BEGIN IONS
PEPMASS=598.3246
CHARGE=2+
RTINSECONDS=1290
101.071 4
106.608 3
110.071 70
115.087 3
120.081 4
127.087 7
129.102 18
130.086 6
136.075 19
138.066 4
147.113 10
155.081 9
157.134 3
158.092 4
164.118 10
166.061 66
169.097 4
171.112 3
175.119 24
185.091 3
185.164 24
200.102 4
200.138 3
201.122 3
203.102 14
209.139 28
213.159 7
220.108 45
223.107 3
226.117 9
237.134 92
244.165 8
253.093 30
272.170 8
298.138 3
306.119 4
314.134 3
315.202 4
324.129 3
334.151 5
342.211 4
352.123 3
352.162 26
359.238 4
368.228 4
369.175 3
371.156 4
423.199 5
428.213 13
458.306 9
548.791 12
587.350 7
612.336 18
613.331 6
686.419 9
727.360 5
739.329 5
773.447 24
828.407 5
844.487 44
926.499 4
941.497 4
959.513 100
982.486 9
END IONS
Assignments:
  175.119 y1+
  359.238 y3+
  458.306 y4+
  587.350 y5+
  686.419 y6+
  773.447 y7+
  844.487 y8+
  959.513 y9+
  548.791 y10++
  237.134 b2+
  352.162 b3+
  423.199 b4+
  158.092 y1-NH3+
  342.211 y3-NH3+
  941.497 y9-H2O+
  334.151 b3-H2O+
  209.139 a2+
  185.164 VL-CO internal
  213.159 VL internal
  253.093 HD internal
  324.129 HDA internal
  110.071 imm H
Proposed peptides:
* VHDASVEVLAR	very high, 99%
Molecular formula: C51H86N16O17
Error: -0.9 ppm
Bond coverage: 9 of 10
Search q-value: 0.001
Neutral mass: 1194.635 Da

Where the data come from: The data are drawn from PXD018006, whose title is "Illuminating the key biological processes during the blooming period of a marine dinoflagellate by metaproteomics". Biological source: Prorocentrum donghaiense. For digestion, trypsin was used. Instrument = Q Exactive HF; fragmentation = HCD.